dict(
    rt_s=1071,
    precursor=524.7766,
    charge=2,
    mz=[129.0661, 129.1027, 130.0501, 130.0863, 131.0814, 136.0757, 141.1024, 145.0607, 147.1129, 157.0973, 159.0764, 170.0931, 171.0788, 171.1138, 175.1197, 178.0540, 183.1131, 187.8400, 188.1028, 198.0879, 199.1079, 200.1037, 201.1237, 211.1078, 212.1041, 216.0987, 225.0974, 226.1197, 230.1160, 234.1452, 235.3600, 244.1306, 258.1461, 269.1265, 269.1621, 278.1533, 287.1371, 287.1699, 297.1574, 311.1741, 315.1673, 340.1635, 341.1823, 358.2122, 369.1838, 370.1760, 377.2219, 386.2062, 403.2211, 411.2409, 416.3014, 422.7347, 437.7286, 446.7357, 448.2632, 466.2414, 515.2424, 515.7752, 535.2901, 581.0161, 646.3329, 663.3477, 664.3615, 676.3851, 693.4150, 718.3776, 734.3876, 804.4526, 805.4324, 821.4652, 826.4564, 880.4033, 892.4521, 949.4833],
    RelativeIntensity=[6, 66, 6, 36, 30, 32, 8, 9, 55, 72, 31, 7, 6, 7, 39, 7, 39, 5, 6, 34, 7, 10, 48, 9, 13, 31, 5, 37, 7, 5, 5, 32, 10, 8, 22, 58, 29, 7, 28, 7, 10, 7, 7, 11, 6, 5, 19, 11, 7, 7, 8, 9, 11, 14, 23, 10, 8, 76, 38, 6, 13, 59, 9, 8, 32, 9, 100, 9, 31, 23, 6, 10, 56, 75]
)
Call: VGSAAQSAVMK, confident, 99%
Modified residues: none | Chemical formula: C43H77N13O15S | Precursor mass error: +0.3 ppm | Explained intensity: 73% | Cleavages seen: 10 of 10 | Protein match: ATP synthase subunit alpha, mitochondrial (atp1, Q9XPJ9) | Residues: 386-396 | Organism: Dictyostelium discoideum | Observed mass: 1047.539 Da | Residues whose order the peaks leave open: none
Matched peaks:
- 147.11: y1
- 278.15: y2
- 377.22: y3
- 448.26: y4
- 535.29: y5
- 663.35: y6
- 734.39: y7
- 805.43: y8
- 403.22: y8++
- 892.45: y9
- 446.74: y9++
- 949.48: y10
- 157.10: b2
- 244.13: b3
- 315.17: b4
- 386.21: b5
- 130.09: y1-NH3
- 646.33: y6-NH3
- 437.73: y9-H2O++
- 466.24: y10-H2O++
- 226.12: b3-H2O
- 297.16: b4-H2O
- 129.10: a2
- 287.17: a4
- 358.21: a5
- 515.78: prec-H2O++
- 131.08: internal SA-CO
- 145.06: internal GS
- 159.08: internal SA
- 171.11: internal AV
- 188.10: internal QS-CO
- 198.09: internal QS-H2O
- 200.10: internal AQ
- 212.10: internal SAA-H2O
- 216.10: internal QS
- 230.12: internal SAA
- 258.15: internal SAV
- 269.13: internal AQS-H2O
- 287.14: internal AQS

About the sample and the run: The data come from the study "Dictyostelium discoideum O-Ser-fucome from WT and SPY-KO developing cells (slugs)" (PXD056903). The specimen is from Dictyostelium discoideum. The proteins underwent trypsin digestion. For these measurements the instrument was Q Exactive Plus and fragmentation was done by HCD.